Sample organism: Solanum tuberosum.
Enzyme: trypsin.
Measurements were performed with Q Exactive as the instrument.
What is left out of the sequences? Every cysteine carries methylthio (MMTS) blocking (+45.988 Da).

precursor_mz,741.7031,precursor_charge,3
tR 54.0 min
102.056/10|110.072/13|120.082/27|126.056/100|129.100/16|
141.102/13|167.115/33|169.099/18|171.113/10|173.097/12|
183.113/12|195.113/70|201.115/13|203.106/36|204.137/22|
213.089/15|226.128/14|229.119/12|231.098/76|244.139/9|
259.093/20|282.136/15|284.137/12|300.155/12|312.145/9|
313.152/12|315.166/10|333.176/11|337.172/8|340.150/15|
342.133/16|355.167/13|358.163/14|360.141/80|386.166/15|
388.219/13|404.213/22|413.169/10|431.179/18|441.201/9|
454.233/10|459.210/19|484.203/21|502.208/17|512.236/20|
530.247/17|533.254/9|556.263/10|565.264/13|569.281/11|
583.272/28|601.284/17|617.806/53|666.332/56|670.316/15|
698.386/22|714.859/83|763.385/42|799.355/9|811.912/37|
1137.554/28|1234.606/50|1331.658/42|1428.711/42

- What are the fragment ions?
  714.859 is y14^2+ | 360.141 is b3 | 231.098 is b2 | 195.113 is int(PP) | 666.332 is y13^2+ | 617.806 is y12^2+ | 1234.606 is y12 | 1331.658 is y13 | 1428.711 is y14 | 763.385 is y15^2+ | 811.912 is y16^2+ | 203.106 is a2 | 1137.554 is y11 | 583.272 is b6-H2O | 204.137 is y2 | 404.213 is y4 | 512.236 is b5-H2O | 259.093 is int(EE) | 459.210 is b4 | 530.247 is b5 | 601.284 is b6 | 342.133 is b3-H2O | 670.316 is y6 | 213.089 is b2-H2O | 340.150 is int(EEV-H2O) | 358.163 is int(EEV) | 110.072 is H immonium | 300.155 is int(EVA) | 229.119 is int(EV) | 333.176 is y3 | 569.281 is y11^2+ | 171.113 is int(VA) | 315.166 is y3-H2O | 102.056 is E immonium | 533.254 is y5 | 799.355 is y7 | 441.201 is b4-H2O

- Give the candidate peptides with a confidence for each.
  TEEVAAPPPPPPAAVEHEAEGK (very strong)

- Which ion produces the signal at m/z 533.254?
  Ion: y5. m/z: 533.254. Corresponds to the last 5 residues (EAEGK), charge 1+.